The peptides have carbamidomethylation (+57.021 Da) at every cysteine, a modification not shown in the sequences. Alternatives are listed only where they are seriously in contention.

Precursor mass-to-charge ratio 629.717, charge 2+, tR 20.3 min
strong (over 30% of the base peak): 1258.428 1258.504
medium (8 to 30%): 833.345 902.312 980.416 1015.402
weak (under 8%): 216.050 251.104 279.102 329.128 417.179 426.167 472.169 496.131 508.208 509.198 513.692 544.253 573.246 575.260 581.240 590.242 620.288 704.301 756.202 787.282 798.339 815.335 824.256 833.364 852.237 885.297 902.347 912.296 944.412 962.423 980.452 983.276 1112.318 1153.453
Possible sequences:
1) Y(+79.97)LDY(+79.97)HMEK	firm
Modifications: phosphorylation on Y1 and phosphorylation on Y4
Elemental formula: C50H73N11O21P2S
Calculated monoisotopic mass: 1257.4178 Da
Bond coverage: 7 of 7
From protein: Arsenite methyltransferase (AS3MT, Q9HBK9)
Position in protein: 114-121
Species: Homo sapiens
Annotated peaks:
y4 544.253
y5 787.282
y6 902.312
y7 1015.402
y7^2+ 508.208
b5 852.237
b6 983.276
b7 1112.318
a2 329.128
parent 1258.428

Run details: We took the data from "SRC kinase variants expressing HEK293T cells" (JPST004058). Material from Homo sapiens was analysed. Experimental condition: strain: HEK293T; material: cell lysate; extract: TiO2 phosphopeptide enrichment. Proteins were cut into peptides with trypsin.